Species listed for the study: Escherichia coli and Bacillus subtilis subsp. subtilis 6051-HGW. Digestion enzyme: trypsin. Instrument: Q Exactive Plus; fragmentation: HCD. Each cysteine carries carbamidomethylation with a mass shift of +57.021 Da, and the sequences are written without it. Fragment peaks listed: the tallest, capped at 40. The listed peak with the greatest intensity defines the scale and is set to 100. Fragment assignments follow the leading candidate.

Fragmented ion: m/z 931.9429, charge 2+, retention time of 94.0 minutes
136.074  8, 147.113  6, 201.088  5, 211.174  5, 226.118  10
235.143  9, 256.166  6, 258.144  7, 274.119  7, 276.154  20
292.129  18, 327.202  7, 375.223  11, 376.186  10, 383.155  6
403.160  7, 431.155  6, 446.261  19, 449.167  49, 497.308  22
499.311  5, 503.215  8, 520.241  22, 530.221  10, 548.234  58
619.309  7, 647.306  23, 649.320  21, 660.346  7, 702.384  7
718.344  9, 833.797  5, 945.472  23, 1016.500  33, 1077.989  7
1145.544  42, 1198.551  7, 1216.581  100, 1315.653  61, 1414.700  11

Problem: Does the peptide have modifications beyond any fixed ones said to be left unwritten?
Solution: Yes, the following: deamidation on N1.

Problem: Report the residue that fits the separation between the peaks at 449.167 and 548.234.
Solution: The peaks are 99.067 apart, matching valine (V) with residue mass 99.068.

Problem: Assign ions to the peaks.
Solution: {"y1 +K": 147.113, "y2 +E": 276.154, "y3 +V": 375.223, "y4 +A": 446.261, "y7 +GAQ": 702.384, "y9 +EN": 945.472, "y10 +A": 1016.500, "y11 +E": 1145.544, "y12 +A": 1216.581, "y13 +V": 1315.653, "y14 +V": 1414.700, "b4": 449.167, "b5 +V": 548.234, "b6 +V": 647.306, "b7 +A": 718.344, "y2-H2O": 258.144, "y13-H2O++": 649.320, "b4-H2O": 431.155, "b5-H2O": 530.221, "a3": 292.129, "a5": 520.241, "a6": 619.309, "int. AE": 201.088, "int. FEV": 376.186}

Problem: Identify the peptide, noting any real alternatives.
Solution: N(deam)GFEVVAEAENGAQAVEK, 95%

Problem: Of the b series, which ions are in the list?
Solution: b4, b5, b6 and b7.

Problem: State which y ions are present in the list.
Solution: y1, y2, y3, y4, y7, y9, y10, y11, y12, y13 and y14.

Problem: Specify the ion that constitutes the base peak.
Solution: For m/z 1216.581, the assignment is y12: the last 12 residues (AEAENGAQAVEK), charge 1+.